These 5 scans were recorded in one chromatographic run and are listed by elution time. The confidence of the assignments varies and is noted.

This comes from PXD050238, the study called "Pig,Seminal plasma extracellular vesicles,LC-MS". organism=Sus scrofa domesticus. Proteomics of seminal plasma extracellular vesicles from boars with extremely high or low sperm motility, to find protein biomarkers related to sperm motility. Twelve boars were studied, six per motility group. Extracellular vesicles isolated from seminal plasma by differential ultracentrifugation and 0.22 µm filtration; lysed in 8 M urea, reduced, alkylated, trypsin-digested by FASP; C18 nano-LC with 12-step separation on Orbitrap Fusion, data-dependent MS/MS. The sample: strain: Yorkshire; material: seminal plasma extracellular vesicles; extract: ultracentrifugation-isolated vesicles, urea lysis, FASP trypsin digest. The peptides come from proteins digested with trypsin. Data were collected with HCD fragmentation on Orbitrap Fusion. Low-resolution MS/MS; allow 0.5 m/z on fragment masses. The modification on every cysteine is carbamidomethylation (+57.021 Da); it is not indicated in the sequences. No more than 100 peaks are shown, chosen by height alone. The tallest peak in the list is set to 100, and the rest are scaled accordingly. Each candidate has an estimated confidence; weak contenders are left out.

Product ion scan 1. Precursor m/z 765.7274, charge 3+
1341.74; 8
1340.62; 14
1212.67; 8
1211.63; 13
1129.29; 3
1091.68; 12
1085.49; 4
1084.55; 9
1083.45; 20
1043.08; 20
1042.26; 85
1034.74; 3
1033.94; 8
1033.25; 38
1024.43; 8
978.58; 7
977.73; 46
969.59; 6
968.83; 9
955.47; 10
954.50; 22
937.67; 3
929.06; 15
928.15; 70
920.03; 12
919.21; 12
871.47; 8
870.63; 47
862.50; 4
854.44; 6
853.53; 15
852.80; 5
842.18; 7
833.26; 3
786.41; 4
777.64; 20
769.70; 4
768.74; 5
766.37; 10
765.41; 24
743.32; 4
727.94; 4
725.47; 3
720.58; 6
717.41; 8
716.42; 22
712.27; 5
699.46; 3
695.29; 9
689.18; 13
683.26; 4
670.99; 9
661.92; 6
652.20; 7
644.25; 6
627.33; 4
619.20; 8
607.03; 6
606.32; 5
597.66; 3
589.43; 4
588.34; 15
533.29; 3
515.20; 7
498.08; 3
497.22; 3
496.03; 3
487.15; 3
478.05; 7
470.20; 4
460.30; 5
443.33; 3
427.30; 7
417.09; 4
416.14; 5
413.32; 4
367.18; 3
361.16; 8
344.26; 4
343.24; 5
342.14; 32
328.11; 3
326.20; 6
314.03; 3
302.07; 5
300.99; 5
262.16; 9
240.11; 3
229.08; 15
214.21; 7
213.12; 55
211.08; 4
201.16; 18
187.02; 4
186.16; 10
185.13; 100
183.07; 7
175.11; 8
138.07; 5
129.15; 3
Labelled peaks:
- 175.11: y1
- 185.13: a2
- 213.12: b2
- 262.16: y2
- 342.14: b3
- 361.16: y3
- 460.30: y4
- 588.34: y5
- 589.43: y5 M+1
- 606.32: y10++
- 670.99: y11++
- 695.29: y18+++
- 716.42: y6
- 717.41: y6 M+1
- 720.58: y12++
- 777.64: y13++
- 853.53: y7
- 870.63: y15++
- 928.15: y16++
- 954.50: y8
- 977.73: y17++
- 1042.26: y18++
- 1083.45: y9
- 1091.68: y19++
- 1211.63: y10
- 1340.62: y11
Match: LVEVN[Deamidated]GENVEKETHQQVVSR
Assignment confidence: very likely
Alternatives: n/a
Modified residues: deamidation on N5 | Calculated monoisotopic mass: 2294.1503 Da | Matched intensity: 57% | Bond coverage: 18 of 19 | Neutral mass: 2294.160 Da | Order taken from the database: G6-E7

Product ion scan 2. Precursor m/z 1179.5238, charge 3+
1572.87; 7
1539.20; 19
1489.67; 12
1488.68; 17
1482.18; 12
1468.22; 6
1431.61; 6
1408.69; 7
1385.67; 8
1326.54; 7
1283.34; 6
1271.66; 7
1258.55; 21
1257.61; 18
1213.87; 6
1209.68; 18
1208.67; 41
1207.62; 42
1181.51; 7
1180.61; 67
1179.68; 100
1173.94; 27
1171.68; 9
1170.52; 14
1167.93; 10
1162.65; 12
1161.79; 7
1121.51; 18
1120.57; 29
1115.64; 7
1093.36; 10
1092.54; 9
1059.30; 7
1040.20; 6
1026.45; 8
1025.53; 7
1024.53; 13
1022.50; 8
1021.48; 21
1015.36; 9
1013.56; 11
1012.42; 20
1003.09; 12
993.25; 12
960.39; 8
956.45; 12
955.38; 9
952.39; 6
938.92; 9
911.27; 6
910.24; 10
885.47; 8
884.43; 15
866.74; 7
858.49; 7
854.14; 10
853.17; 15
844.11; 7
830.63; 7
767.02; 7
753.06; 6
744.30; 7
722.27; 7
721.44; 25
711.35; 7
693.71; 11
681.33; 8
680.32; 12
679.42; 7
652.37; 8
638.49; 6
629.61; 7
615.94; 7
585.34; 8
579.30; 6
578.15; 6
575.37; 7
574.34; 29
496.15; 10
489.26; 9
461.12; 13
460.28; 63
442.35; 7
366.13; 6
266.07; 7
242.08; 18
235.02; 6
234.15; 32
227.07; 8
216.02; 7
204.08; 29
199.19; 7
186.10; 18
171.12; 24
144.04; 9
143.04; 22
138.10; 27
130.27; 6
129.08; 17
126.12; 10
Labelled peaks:
- 129.08: y1-H2O
- 143.04: a2
- 171.12: b2
- 234.15: y2
- 242.08: b3
- 460.28: y4
- 461.12: y4 M+1
- 574.34: y5
- 575.37: y5 M+1
- 629.61: b12++
- 652.37: a7
- 680.32: b7
- 721.44: y6
- 722.27: y6 M+1
- 767.02: b14++
- 853.17: b16++
- 858.49: y7
- 884.43: b9
- 885.47: b9 M+1
- 910.24: b17++
- 955.38: y8
- 960.39: b18++
- 1012.42: y9
- 1013.56: y9 M+1
- 1021.48: b10
- 1022.50: b10 M+1
- 1024.53: b19++
- 1092.54: a11
- 1120.57: b11
- 1121.51: b11 M+1
- 1170.52: y11
- 1171.68: y11 M+1
- 1257.61: b12
- 1258.55: y23++
- 1271.66: y12
- 1326.54: y24++
- 1385.67: b13
- 1431.61: y13
- 1488.68: y14
- 1489.67: y14 M+1
Match: GLAEGDHGFHVHQFGDNTQGCTSAGPHFNPESK at M+1
Assignment confidence: likely
Alternatives: GLAEGDHGFHVHQFGDN[Deamidated]TQGCTSAGPHFNPESK [long shot]
From protein: Superoxide dismutase [Cu-Zn] (SOD1, P04178) | Protein's organism: Sus scrofa | Neutral mass: 3535.550 Da (M+1 peak)

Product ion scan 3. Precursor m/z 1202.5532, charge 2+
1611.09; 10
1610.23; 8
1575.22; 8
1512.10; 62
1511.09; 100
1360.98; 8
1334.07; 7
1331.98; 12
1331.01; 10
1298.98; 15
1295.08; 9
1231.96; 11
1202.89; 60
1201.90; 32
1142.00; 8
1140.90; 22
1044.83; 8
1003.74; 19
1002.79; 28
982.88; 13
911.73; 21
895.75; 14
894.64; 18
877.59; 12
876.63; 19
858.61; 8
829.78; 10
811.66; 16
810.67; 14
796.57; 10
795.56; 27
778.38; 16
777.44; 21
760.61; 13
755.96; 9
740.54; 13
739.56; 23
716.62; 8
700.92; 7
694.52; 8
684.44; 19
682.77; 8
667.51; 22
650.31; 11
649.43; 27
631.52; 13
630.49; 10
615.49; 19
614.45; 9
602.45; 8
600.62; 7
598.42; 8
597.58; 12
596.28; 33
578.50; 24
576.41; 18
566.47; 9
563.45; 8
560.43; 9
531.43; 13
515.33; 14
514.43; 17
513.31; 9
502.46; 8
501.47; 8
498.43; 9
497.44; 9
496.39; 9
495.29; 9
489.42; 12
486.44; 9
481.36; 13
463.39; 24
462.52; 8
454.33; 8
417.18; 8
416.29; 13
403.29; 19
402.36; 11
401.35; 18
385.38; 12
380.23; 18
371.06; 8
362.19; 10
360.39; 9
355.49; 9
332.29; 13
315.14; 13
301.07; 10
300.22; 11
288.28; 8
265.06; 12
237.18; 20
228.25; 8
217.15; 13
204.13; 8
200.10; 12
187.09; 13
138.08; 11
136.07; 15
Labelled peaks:
- 380.23: b3
- 463.39: y4 or b4-H2O
- 481.36: b4
- 576.41: y5
- 578.50: b5-H2O
- 596.28: b5
- 649.43: b6-H2O
- 650.31: b6-H2O M+1
- 667.51: b6
- 739.56: y6
- 740.54: y6 M+1
- 777.44: b7-H2O
- 795.56: b7
- 796.57: b7 M+1
- 810.67: y7
- 876.63: b8-H2O
- 894.64: b8
- 911.73: y8
- 982.88: y9
- 1140.90: y11
- 1142.00: y11 M+1
- 1298.98: y13
- 1511.09: y15
- 1512.10: y15 M+1
Match: TYN[Deamidated]TN[Deamidated]AQVPDSAGTATAYLCGVK
Assignment confidence: near certain
Alternatives: n/a
Modified residues: deamidation on N3 and deamidation on N5 | Calculated monoisotopic mass: 2403.0900 Da | Matched intensity: 39% | Bond coverage: 13 of 22 | Neutral mass: 2403.092 Da | Order taken from the database: T1-N3, P9-D10, S11-A12, G13-T14, L19-K23

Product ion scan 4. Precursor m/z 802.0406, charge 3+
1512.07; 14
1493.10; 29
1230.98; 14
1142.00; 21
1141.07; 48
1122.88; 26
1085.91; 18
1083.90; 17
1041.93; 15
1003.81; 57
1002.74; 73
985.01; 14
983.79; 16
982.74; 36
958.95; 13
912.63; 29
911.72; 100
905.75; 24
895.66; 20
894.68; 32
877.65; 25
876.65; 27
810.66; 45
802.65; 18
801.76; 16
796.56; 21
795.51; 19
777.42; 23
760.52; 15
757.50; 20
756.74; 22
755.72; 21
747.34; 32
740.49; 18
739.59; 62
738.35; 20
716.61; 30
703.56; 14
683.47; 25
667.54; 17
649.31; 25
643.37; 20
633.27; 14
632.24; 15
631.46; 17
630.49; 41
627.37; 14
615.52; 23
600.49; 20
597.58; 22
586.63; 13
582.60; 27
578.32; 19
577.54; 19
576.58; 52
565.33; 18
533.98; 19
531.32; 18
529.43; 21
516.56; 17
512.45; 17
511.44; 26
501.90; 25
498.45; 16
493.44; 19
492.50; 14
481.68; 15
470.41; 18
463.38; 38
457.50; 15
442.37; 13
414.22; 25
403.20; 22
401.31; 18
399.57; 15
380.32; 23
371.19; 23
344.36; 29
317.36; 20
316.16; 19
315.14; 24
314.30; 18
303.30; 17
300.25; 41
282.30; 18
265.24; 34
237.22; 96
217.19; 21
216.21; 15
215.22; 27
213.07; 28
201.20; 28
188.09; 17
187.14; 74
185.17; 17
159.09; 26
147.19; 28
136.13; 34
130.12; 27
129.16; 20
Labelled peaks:
- 136.13: imm Y
- 147.19: y1
- 237.22: a2
- 265.24: b2
- 303.30: y3
- 380.32: b3
- 463.38: y4
- 576.58: y5
- 577.54: y5 M+1
- 597.58: b11++ or y12-H2O++
- 667.54: b6
- 739.59: y6
- 740.49: y6 M+1
- 747.34: b15++ or y15-H2O++
- 777.42: b7-H2O
- 795.51: b7
- 810.66: y7
- 876.65: b8-H2O
- 894.68: b8
- 895.66: b8 M+1
- 911.72: y8
- 912.63: y8 M+1
- 982.74: y9
- 983.79: y9 M+1
- 1083.90: y10
- 1141.07: y11
- 1142.00: y11 M+1
Match: TYN[Deamidated]TN[Deamidated]AQVPDSAGTATAYLCGVK
Assignment confidence: very likely
Alternatives: TYN[Deamidated]TNAQ[Deamidated]VPDSAGTATAYLCGVK [long shot]
Too few site-determining ions to place the modification firmly.
Modified residues: deamidation on N3 and deamidation on N5 | Calculated monoisotopic mass: 2403.0900 Da | Matched intensity: 36% | Bond coverage: 15 of 22 | Neutral mass: 2403.100 Da | Order taken from the database: T1-Y2, T4-A6, P9-A12, G21-V22

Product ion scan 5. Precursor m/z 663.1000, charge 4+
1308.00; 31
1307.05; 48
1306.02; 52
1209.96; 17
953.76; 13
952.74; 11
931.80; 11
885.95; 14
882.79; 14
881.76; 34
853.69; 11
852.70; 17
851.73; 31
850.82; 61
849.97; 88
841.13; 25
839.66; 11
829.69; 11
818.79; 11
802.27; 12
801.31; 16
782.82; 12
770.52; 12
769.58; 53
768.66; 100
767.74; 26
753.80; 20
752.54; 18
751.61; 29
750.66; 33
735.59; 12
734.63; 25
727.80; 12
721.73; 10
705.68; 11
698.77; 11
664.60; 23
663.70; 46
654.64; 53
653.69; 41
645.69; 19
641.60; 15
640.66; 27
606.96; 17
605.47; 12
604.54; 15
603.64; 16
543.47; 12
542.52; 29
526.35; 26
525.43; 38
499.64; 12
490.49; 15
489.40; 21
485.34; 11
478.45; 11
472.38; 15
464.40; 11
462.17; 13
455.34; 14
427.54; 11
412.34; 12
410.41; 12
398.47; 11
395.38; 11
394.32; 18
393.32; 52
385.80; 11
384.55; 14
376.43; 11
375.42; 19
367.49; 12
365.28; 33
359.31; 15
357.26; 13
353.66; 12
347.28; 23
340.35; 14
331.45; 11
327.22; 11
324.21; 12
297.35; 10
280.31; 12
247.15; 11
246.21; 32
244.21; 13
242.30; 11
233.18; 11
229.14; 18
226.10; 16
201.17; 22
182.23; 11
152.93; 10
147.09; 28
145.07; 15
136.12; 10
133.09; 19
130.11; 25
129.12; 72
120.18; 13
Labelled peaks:
- 120.18: imm F
- 246.21: y2
- 297.35: b3
- 375.42: y3
- 412.34: b4
- 489.40: y4
- 525.43: b5
- 653.69: b6
- 750.66: b7-NH3
- 767.74: b7
- 849.97: y15++
- 1209.96: y10
Match: KPADLQNLAPGTHPPFITFN[Deamidated]NEVK
Assignment confidence: toss-up
Alternatives: KPADLQNLAPGTHPPFITFNN[Deamidated]EVK [long shot]
Too few site-determining ions to place the modification firmly.
From protein: Chloride intracellular channel protein (CLIC4, A0A0B8RZN4) | Protein's organism: Sus scrofa | Neutral mass: 2648.371 Da